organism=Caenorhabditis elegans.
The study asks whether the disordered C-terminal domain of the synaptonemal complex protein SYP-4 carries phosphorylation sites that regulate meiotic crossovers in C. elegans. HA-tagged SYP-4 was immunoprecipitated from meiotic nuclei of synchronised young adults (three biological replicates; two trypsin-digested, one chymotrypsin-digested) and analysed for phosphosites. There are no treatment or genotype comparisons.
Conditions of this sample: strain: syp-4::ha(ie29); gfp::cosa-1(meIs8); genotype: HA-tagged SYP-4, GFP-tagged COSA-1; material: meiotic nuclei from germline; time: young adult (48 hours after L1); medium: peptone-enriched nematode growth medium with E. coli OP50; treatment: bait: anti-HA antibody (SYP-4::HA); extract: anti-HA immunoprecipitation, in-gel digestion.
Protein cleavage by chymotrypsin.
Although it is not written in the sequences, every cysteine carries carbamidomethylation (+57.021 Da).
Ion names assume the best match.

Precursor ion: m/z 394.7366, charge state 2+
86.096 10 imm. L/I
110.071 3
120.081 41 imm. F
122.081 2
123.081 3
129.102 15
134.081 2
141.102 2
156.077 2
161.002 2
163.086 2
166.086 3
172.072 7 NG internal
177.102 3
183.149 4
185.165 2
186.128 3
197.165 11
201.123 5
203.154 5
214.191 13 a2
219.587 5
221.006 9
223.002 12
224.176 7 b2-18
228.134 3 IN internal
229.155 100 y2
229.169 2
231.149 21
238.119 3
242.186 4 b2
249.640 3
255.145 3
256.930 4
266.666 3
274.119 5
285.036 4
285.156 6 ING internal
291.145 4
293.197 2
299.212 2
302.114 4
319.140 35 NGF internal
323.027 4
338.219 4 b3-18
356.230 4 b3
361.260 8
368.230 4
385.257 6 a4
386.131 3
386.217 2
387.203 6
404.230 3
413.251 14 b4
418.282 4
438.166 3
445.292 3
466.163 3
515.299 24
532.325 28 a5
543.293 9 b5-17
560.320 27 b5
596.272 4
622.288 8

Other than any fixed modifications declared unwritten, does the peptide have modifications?
Negative.

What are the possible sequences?
KINGFPL (confidence 0.95)

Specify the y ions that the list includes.
y2.

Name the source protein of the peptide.
Large ribosomal subunit protein eL6 (rpl-6, P47991), residues 108 to 114.

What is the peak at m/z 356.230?
The peak at m/z 356.230 is b3: the first 3 residues (KIN), charge 1+.

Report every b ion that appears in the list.
b2, b3, b4 and b5.